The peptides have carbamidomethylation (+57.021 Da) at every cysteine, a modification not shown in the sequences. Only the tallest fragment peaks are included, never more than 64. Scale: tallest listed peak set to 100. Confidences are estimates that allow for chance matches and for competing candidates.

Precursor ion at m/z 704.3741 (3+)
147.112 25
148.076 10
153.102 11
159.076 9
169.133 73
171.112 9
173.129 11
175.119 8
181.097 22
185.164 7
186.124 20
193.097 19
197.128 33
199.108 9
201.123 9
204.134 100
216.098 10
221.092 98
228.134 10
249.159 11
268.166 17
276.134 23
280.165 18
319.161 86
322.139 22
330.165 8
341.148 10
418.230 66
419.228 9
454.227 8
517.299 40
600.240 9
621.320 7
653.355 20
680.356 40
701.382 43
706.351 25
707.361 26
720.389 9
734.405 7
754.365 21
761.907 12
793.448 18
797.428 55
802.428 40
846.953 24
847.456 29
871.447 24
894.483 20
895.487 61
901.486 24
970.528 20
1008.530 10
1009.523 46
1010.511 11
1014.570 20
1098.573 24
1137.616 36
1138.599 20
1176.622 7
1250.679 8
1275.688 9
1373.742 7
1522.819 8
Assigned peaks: 147.112 = y1, 159.076 = int GT, 169.133 = int PV-CO, 171.112 = int VA, 181.097 = int TP-H2O, 186.124 = y2-H2O, 193.097 = a2, 197.128 = int PV, 199.108 = int TP, 204.134 = y2, 216.098 = int SQ, 221.092 = b2, 228.134 = int VAG, 268.166 = int PVA, 319.161 = y3, 322.139 = b3, 330.165 = int N(deam)TL, 418.230 = y4, 517.299 = y5, 680.356 = y6, 761.907 = y14++, 793.448 = y7, 797.428 = y15++, 846.953 = y16++, 847.456 = y16++ 13C, 894.483 = y8, 895.487 = y17++, 1009.523 = y9, 1137.616 = y10, 1522.819 = y14
Matches:
1. YGTPVAGSQIKN(deam)TLYVVDGK (prob. 99%)
Modified residues: deamidation on N12
Chemical formula: C95H151N23O31
Theoretical neutral mass: 2110.0946 Da
Precursor error: +2.8 ppm
Cleavages seen: 15 of 19
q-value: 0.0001
Protein: Glucosyltransferase-SI (gtfC, P13470)
Protein positions: 978-997

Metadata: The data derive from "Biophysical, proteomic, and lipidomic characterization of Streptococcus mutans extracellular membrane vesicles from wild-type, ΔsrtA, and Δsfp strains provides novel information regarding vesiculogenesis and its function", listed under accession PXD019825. Species: Streptococcus mutans serotype C. The sample: material: cytoplasmic membrane; medium: Terleckyj defined medium; genotype: srtA deletion. Protein digestion was performed with trypsin. Acquisition was done on Q Exactive HF.